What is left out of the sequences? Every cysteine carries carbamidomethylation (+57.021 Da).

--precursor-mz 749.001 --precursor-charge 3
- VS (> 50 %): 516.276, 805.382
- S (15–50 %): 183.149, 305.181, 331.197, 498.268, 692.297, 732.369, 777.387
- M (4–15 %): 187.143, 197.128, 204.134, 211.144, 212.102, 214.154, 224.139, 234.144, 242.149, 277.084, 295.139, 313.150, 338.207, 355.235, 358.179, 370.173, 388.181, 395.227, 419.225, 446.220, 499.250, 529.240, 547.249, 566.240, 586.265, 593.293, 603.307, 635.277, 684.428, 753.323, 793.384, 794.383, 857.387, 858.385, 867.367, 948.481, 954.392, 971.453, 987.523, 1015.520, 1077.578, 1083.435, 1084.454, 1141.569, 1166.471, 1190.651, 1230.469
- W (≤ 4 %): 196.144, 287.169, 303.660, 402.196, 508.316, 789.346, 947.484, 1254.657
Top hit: YREAN(+0.98)GLPIM(+15.99)ESNCFDPSK
Confidence in the match: good, 95%
Competing matches: none
Modifications: deamidation on N5 and oxidation on M10
Elemental formula: C95H145N25O34S2
Calculated monoisotopic mass: 2243.9827 Da
Matched intensity: 36%
Cleavages seen: 12 of 18
Observed mass: 2243.981 Da
Order not shown by the fragments: Y1-N5, P8-I9, S18-K19
Fragment matches: 805.382: b7+ | 331.197: y3+ | 777.387: a7+ | 692.297: b6+ | 499.250: b9-H2O++ | 635.277: b5+ | 1083.435: y9+ | 1230.469: y10+ | 987.523: a9+ | 1015.520: b9+ | 954.392: y8+ | 358.179: PIM(+15.99) internal | 1166.471: y10-CH4SO+ | 446.220: y4+ | 234.144: y2+ | 867.367: y7+ | 593.293: y5+ | 753.323: y6+

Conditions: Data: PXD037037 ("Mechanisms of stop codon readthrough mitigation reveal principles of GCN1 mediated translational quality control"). Organisms in this study: Caenorhabditis elegans and Homo sapiens. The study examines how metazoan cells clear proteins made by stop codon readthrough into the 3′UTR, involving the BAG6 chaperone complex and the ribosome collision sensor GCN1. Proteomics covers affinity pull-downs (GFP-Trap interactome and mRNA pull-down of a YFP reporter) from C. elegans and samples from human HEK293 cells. Digestion enzyme: trypsin. Setup: Q Exactive HF, HCD.